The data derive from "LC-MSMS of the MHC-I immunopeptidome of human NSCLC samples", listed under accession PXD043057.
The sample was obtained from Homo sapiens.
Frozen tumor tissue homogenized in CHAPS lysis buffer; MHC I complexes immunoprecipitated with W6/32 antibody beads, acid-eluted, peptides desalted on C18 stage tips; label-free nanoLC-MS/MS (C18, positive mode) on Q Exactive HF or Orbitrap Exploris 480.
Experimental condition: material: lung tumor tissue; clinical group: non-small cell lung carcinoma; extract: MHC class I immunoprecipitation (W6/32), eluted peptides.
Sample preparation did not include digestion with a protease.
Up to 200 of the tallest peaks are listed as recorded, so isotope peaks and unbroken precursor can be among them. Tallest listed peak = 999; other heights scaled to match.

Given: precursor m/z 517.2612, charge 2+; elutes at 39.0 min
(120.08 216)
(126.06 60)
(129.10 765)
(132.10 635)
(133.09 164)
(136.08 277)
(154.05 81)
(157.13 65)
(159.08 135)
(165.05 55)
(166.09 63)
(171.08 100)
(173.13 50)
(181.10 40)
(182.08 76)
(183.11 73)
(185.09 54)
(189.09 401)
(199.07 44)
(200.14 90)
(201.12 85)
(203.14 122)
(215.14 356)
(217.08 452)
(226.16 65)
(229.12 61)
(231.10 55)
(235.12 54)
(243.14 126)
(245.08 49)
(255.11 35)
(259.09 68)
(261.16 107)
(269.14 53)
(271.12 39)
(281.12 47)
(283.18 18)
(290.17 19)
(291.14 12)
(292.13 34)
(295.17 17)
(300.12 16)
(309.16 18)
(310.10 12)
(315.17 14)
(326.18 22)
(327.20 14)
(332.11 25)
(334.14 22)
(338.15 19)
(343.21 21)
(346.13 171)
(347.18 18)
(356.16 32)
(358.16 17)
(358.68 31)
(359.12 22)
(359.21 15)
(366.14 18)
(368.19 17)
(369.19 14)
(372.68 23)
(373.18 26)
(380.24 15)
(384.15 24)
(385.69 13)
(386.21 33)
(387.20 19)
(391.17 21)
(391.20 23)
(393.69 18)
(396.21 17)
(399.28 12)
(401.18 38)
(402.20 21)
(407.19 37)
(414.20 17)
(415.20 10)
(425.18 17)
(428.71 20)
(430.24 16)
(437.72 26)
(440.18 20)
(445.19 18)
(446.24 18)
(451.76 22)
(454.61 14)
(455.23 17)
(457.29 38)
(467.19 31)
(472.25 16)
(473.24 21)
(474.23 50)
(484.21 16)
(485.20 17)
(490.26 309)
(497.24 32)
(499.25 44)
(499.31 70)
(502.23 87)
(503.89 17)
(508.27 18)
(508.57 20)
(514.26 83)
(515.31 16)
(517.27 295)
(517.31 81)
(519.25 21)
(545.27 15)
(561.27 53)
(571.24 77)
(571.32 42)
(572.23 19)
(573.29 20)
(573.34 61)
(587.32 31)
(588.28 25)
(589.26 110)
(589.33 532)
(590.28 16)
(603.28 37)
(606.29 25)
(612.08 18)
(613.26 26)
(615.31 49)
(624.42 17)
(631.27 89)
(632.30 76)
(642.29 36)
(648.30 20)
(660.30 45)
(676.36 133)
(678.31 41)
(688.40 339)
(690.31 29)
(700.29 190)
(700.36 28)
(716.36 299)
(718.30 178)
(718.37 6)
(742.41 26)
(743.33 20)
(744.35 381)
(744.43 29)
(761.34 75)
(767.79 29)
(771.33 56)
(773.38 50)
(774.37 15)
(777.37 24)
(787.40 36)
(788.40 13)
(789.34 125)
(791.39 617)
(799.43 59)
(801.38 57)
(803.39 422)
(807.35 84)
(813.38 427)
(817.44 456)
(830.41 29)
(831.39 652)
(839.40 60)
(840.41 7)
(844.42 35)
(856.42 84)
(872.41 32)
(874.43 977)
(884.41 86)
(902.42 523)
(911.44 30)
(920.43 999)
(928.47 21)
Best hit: IEDRTESAL
ID confidence: almost certain
Alternatives: -
PTMs: none
Chemical formula: C42H72N12O18
Monoisotopic mass: 1032.5088 Da
Intensity explained: 43%
Bond coverage: 8 of 8
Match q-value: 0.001
Taxon: Homo sapiens
Neutral mass: 1032.508 Da
Order not shown by the fragments: none
Ion assignments:
132.10 → y1
203.14 → y2
215.14 → a2
243.14 → b2
290.17 → y3
358.16 → b3
372.68 → b6++
373.18 → int. DRT
387.20 → int. RTE
401.18 → int. EDR
407.19 → b7-H2O++
474.23 → int. RTES
497.24 → b4-NH3
502.23 → int. EDRT
514.26 → b4
587.32 → a5
615.31 → b5
676.36 → y6
716.36 → a6
744.35 → b6
773.38 → y7-H2O
791.39 → y7
803.39 → a7
813.38 → b7-H2O
831.39 → b7
874.43 → a8
884.41 → b8-H2O
902.42 → b8
920.43 → y8